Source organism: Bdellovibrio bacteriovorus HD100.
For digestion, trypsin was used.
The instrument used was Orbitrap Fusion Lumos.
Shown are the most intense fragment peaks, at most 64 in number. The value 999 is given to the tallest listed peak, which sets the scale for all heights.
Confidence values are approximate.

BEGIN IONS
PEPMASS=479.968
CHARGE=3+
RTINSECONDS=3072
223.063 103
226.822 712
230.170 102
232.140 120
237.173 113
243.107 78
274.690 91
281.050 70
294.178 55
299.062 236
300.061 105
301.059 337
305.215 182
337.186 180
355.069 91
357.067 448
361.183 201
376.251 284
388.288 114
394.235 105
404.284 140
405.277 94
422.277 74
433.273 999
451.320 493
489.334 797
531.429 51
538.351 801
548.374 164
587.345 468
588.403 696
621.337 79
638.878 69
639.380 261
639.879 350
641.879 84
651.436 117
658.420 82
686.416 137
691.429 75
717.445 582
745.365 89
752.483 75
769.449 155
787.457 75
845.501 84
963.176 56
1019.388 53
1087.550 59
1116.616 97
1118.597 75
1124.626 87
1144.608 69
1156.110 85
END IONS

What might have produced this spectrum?
[TMTpro]-QPGVTISK[TMTpro] - very strong

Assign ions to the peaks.
305.22 whole tag
405.28 a1
433.27 b1
451.32 y1
538.35 y2
587.35 b3
651.44 y3
658.42 a4
686.42 b4
752.48 y4
769.45 b5-H2O
787.46 b5